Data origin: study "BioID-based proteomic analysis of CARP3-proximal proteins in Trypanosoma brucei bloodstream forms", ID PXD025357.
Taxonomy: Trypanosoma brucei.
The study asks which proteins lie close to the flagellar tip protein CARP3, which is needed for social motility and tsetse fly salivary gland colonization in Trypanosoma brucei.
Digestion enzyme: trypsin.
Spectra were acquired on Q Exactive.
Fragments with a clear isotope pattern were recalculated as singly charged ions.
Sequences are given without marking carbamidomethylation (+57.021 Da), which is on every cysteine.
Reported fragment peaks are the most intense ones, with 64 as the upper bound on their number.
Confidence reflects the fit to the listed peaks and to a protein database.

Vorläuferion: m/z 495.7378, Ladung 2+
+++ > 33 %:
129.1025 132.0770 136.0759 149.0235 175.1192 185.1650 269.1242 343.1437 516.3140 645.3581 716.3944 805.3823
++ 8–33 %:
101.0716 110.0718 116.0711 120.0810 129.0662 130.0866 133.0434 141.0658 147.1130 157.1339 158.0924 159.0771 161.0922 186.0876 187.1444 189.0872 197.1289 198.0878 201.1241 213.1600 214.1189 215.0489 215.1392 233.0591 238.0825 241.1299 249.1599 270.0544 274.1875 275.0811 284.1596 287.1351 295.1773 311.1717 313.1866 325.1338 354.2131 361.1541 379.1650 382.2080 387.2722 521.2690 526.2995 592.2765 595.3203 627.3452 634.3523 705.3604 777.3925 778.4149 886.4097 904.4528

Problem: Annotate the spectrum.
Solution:
- 175.12: y1 +R
- 274.19: y2 +V
- 387.27: y3 +L
- 516.31: y4 +E
- 645.36: y5 +E
- 716.39: y6 +A
- 275.08: b2 +NC
- 158.09: y1-NH3
- 627.35: y5-H2O
- 133.04: C(cam) immonium

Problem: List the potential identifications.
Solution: NCAEELVR 99%

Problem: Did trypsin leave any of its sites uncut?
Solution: Missed cleavages: none.

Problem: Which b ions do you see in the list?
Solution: b2.

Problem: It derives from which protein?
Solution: RING-type domain-containing protein (Tb10.389.0570, Q388V2), residues 290 to 297.

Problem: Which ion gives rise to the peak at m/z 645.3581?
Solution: m/z 645.3581 is assigned as y5, that is, the last 5 residues (EELVR), charge 1+.